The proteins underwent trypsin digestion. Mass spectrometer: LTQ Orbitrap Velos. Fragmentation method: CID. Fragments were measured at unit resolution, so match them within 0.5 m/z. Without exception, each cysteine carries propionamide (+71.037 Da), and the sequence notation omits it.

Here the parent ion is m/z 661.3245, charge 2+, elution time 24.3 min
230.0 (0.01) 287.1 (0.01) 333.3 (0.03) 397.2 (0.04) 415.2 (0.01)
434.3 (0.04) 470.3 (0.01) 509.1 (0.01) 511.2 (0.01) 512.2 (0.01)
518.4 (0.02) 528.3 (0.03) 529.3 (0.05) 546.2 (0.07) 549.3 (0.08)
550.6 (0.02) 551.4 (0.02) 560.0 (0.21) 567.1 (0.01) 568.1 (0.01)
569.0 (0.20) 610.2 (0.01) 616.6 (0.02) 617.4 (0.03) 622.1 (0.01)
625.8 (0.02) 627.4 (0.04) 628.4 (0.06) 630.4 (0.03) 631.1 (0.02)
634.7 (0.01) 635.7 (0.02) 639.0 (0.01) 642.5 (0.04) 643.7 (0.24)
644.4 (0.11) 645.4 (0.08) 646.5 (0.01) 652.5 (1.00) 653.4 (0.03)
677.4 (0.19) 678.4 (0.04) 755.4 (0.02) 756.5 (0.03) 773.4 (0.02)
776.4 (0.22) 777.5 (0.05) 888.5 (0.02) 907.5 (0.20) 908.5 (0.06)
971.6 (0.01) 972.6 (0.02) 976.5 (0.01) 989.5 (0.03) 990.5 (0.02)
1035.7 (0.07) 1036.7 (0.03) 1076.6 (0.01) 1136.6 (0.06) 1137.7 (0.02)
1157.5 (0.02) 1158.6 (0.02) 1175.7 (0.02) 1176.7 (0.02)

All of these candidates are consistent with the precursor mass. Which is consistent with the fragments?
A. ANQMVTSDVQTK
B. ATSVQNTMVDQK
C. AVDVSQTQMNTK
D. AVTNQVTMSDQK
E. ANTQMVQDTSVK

Select E (ANTQMVQDTSVK). Compare the matched b and y ions: 6 for A, 2 for B, 4 for C, 2 for D and 20 for E.

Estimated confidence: very high
What each peak is:
652.5: p-H2O^2+
776.4: y7
560.0: y10-H2O^2+
907.5: y8
569.0: y10^2+
677.4: y6
645.4: b6
549.3: y5
1035.7: y9
546.2: b5
908.5: y8 M+1
628.4: b6-NH3
1136.6: y10
777.5: y7 M+1
529.3: b5-NH3
678.4: y6 M+1
627.4: b6-H2O
397.2: b4-H2O
434.3: y4
989.5: b9
528.3: b5-H2O
1036.7: y9 M+1
333.3: y3
756.5: b7-NH3
888.5: b8
1158.6: b11-NH3
1157.5: b11-H2O
625.8: y11^2+
773.4: b7
1137.7: y10 M+1
990.5: b9 M+1
646.5: b6 M+1
1076.6: b10